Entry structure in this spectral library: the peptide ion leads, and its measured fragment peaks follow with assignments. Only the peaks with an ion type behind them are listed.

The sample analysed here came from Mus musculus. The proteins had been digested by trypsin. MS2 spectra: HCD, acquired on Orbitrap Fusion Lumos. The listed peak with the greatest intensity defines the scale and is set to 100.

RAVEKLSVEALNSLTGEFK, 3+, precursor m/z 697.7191
294.18  26.4 <y2>
327.21  8.1 <b3>
340.21  22.7 <b6-H2O++>
349.22  11.2 <b6++>
392.74  9.0 <b7++>
442.27  8.7 <b8++>
456.25  31.2 <b4>
480.24  22.2 <y4>
506.79  11.8 <b9++>
533.30  9.4 <b10-H2O++>
542.31  23.5 <b10++>
581.29  35.5 <y5>
584.35  33.6 <b5>
598.85  12.4 <b11++>
655.88  8.6 <b12++>
691.72  14.9 <prec-H2O+++>
692.05  29.1 <prec-NH3+++>
694.37  20.2 <y6>
781.41  51.2 <y7>
784.46  13.2 <b7>
877.45  9.0 <y8-H2O>
878.43  12.9 <y8-NH3>
895.45  100.0 <y8>
899.49  10.1 <b17++>
1008.53  58.8 <y9>
1012.58  11.2 <b9>
1079.56  57.6 <y10>
1083.60  8.4 <b10>
1191.60  8.6 <y11-NH3>
1208.61  46.9 <y11>
1307.67  10.2 <y12>
1394.72  12.4 <y13>
ID confidence: 0.99

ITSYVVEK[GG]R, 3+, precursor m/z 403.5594
136.08  49.5 <immonium Y>
175.12  19.9 <y1>
187.14  26.1 <a2>
197.13  6.6 <b2-H2O>
215.14  14.6 <b2>
223.11  48.9 <int. SY-CO>
235.14  13.0 <int. YV-CO>
251.10  28.4 <int. SY>
263.14  8.8 <int. YV>
284.16  10.3 <b3-H2O>
334.14  18.9 <int. TSY-H2O>
350.17  6.3 <int. SYV>
352.15  9.2 <int. TSY>
417.26  34.3 <y2>
451.22  6.3 <int. TSYV>
528.29  7.5 <y3-H2O>
546.30  67.4 <y3>
645.37  100.0 <y4>
744.44  50.9 <y5>
907.49  17.5 <y6>
ID confidence: 0.99

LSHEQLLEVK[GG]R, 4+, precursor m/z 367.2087
173.13  45.8 <a2>
175.12  63.8 <y1>
201.12  22.6 <b2>
354.14  24.7 <int. SHE>
400.23  18.9 <y2-NH3>
417.26  35.6 <y2>
482.20  71.9 <int. SHEQ>
508.25  18.9 <int. HEQL>
516.32  45.1 <y3>
567.29  20.2 <a5>
577.27  16.5 <b5-H2O>
578.26  19.1 <b5-NH3>
595.28  100.0 <b5>
645.37  81.5 <y4>
691.34  18.8 <b6-NH3>
708.37  31.7 <b6>
ID confidence: 0.99